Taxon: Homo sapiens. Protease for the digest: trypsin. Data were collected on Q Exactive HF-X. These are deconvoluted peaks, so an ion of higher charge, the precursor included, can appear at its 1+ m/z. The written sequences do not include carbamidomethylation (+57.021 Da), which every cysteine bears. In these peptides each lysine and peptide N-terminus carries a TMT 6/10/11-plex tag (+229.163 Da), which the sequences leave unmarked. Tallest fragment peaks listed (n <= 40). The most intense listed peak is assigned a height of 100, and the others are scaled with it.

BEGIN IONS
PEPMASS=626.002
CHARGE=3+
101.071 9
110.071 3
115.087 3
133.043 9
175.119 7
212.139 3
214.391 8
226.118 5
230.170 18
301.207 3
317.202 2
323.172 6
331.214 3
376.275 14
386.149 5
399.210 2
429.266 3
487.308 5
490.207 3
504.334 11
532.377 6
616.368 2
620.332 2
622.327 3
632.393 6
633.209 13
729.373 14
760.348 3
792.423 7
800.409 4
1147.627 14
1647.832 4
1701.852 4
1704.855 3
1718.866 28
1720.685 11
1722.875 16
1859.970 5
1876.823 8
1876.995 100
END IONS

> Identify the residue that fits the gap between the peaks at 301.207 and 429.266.
With a residue mass of 128.059, glutamine (Q) matches the gap of 128.059.

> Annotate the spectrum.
{"175.119": "y1", "532.377": "y2", "331.214": "y3 2+", "1147.627": "y8", "301.207": "b1", "429.266": "b2", "729.373": "b5", "800.409": "b6", "620.332": "parent-NH3 3+", "101.071": "Q immonium", "230.170": "intact tag"}

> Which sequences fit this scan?
1) AQGQDAAQSEEKR [0.99]

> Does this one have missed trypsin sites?
The chain stayed uncut after K12, which makes 1.

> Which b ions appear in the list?
b1, b2, b5 and b6.

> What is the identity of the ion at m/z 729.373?
It is b5 at m/z 729.373: the first 5 residues (AQGQD), charge 1+.